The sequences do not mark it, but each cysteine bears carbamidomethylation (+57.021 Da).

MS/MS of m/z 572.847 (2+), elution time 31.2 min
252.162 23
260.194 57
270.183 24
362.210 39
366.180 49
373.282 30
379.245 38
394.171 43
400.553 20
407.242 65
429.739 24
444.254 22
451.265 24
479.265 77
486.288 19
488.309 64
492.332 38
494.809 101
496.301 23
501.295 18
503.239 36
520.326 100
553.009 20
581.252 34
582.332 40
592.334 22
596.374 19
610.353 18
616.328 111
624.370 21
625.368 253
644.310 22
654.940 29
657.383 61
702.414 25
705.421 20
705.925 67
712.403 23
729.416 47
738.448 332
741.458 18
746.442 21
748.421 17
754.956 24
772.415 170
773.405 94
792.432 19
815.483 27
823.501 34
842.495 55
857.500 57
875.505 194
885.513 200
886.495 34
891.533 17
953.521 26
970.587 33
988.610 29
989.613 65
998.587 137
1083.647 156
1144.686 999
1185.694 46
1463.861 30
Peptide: GVLHLHDILK
Confidence in the match: 99%
Also possible: none in contention
PTMs: none
Formula: C53H89N15O13
Calculated monoisotopic mass: 1143.6764 Da
Matched intensity: 65%
Bonds covered: 8 of 9
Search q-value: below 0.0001
Measured neutral mass: 1143.679 Da
Peak identities:
252.162 23 none
260.194 57 y2
270.183 24 b3
362.210 39 none
366.180 49 internal LHD
373.282 30 y3
379.245 38 a4
394.171 43 none
400.553 20 none
407.242 65 b4
429.739 24 y7-NH3 2+
444.254 22 none
451.265 24 none
479.265 77 internal LHDI
486.288 19 y8-NH3 2+
488.309 64 y4
492.332 38 a5
494.809 101 y8 2+
496.301 23 none
501.295 18 internal LHLH
503.239 36 internal HLHD
520.326 100 b5
553.009 20 none
581.252 34 none
582.332 40 none
592.334 22 none
596.374 19 none
610.353 18 none
616.328 111 none
624.370 21 none
625.368 253 y5
644.310 22 none
654.940 29 none
657.383 61 b6
702.414 25 none
705.421 20 none
705.925 67 none
712.403 23 none
729.416 47 none
738.448 332 y6
741.458 18 none
746.442 21 none
748.421 17 none
754.956 24 none
772.415 170 b7
773.405 94 none
792.432 19 none
815.483 27 none
823.501 34 none
842.495 55 none
857.500 57 y7-H2O
875.505 194 y7
885.513 200 none
886.495 34 none
891.533 17 none
953.521 26 none
970.587 33 y8-H2O
988.610 29 y8
989.613 65 none
998.587 137 b9
1083.647 156 none
1144.686 999 precursor
1185.694 46 none
1463.861 30 none

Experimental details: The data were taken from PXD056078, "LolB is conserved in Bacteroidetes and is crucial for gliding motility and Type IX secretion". Organism of origin: Flavobacterium johnsoniae. The peptides result from digestion with trypsin. These spectra were measured on timsTOF Pro.